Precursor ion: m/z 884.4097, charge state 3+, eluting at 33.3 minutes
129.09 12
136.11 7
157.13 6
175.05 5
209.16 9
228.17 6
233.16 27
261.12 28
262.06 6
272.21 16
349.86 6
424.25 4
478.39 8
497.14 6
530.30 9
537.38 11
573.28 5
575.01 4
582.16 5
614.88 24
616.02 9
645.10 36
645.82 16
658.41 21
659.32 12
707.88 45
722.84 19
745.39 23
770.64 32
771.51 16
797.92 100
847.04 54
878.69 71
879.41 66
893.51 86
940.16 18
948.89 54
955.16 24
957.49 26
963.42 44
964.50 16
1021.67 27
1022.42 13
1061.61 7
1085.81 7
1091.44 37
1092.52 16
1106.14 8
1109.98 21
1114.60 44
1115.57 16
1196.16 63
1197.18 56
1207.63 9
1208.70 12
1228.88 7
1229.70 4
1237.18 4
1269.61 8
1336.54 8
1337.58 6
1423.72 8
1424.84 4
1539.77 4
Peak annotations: 175.05 -> y(1); 272.21 -> y(2); 530.30 -> y(5); 745.39 -> y(7); 1091.44 -> y(10); 614.88 -> y(11) 2+; 722.84 -> y(13) 2+; 893.51 -> y(16) 2+; 957.49 -> y(17) 2+; 1021.67 -> y(18) 2+; 1085.81 -> y(19) 2+; 1114.60 -> y(20) 2+; 1196.16 -> y(21) 2+; 797.92 -> y(21) 3+; 1269.61 -> y(22) 2+; 847.04 -> y(22) 3+; 261.12 -> b(2); 424.25 -> b(3); 1207.63 -> b(10); 1336.54 -> b(11); 1423.72 -> b(12); 1061.61 -> b(18) 2+; 707.88 -> b(18) 3+; 157.13 -> y(1)-H2O; 233.16 -> a(2); 582.16 -> a(5); 658.41 -> y(12) 2+ or y(6); 963.42 -> y(9) or b(8); 1109.98 -> b(19)-NH3 2+ or b(19)-H2O 2+; 878.69 -> precursor-H2O 3+; 136.11 -> immonium Y; 1337.58 -> b(11) iso1; 1424.84 -> b(12) iso1
Proposed peptide: IFYGEKQPEDESHQAFSQNGSPR
Certainty: 99%
Not ruled out: none in contention
PTMs: none | Precursor mass error: +0.9 ppm | Explained intensity: 63% | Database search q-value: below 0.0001 | Taxon: Mus musculus | Observed mass: 2650.207 Da | Order not shown by the fragments: P8-D10, Q14-F16, S17-Q18, N19-S21

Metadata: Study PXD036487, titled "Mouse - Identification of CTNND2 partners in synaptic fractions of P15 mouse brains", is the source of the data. The sample derives from Mus musculus. The proteins were cleaved with trypsin. Fragment spectra were generated by HCD and measured on Orbitrap Fusion. Fragments were measured at unit resolution, so match them within 0.5 m/z.